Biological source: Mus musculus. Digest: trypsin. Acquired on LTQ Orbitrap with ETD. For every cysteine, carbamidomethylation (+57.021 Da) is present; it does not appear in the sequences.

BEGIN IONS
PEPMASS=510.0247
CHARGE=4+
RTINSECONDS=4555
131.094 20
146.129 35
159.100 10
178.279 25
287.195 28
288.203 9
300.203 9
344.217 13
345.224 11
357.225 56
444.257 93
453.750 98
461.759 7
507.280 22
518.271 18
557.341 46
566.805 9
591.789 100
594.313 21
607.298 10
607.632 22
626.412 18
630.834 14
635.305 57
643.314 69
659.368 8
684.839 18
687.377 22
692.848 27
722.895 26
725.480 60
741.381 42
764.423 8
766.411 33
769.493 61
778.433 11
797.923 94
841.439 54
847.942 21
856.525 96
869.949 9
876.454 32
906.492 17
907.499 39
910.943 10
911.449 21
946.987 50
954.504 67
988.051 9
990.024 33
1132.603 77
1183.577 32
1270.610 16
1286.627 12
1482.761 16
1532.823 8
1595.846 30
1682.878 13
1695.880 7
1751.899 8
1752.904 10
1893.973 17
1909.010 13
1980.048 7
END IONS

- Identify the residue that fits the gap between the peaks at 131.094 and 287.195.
  The distance between the peaks is 156.101, which fits the residue mass of arginine (R), 156.101.

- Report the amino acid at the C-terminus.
  Residue: lysine (K).

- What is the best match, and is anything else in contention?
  {"KGPGSLLVSM(+15.99)EQLASYGRK": 0.99}

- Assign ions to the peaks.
  z1 +K 131.094
z2 +R 287.195
z3 +G 344.217
z4 +Y 507.280
z5 +S 594.313
z7 +LA 778.433
z8 +Q 906.492
z8(2+) 453.750
z9(2+) +E 518.271
z10(2+) +M(+15.99) 591.789
z11(2+) +S 635.305
z12(2+) +V 684.839
z13(2+) +L 741.381
z14(2+) +L 797.923
z15(2+) +S 841.439
z16(2+) +G 869.949
z18(2+) +GP 946.987
c1 +K 146.129
c3 +GP 300.203
c4 +G 357.225
c5 +S 444.257
c6 +L 557.341
c8 +LV 769.493
c9 +S 856.525
c11 +M(+15.99)E 1132.603
c11(2+) 566.805
c12(2+) +Q 630.834
c13(2+) +L 687.377
c14(2+) +A 722.895
c15(2+) +S 766.411
c16(2+) +Y 847.942
c17 +G 1751.899
c17(2+) 876.454
c18(2+) +R 954.504
z2+1 288.203
z3+1 345.224
z8+1 907.499
z10+1 1183.577
z11+1 1270.610
z13+1 1482.761
z14+1 1595.846
z15+1 1682.878
z18+1 1893.973
c17 isotope 1752.904